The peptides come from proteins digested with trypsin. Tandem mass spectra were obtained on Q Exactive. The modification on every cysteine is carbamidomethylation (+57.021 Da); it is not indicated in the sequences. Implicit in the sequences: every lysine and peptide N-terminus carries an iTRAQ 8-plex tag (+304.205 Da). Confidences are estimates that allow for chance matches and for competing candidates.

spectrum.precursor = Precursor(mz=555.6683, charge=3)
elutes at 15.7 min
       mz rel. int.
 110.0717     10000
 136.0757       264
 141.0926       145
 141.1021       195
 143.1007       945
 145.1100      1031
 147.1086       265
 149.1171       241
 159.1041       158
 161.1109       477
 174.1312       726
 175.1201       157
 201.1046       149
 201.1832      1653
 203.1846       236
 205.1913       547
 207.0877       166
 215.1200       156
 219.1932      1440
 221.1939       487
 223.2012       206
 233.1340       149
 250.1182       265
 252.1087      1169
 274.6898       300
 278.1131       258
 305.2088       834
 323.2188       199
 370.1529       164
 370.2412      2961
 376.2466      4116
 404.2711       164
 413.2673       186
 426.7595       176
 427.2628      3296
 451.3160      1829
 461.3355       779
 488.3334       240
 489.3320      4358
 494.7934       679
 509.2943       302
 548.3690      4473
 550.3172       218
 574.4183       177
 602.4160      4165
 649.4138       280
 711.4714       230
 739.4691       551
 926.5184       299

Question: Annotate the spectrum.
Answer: 110.0717 is imm(H) | 136.0757 is imm(Y) | 250.1182 is int(NY-28) | 252.1087 is int(HN) | 274.6898 is y2^2 | 278.1131 is int(NY) | 305.2088 is tag ion | 370.2412 is b4^2 | 376.2466 is b1 | 427.2628 is b5^2 | 451.3160 is y1 | 461.3355 is a2 | 489.3320 is b2 | 548.3690 is y2 | 550.3172 is b7-18^2 | 574.4183 is a3 | 602.4160 is b3 | 649.4138 is y3 | 739.4691 is b4 | 926.5184 is y5

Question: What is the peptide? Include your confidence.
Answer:
* AIIHNYTPK	99%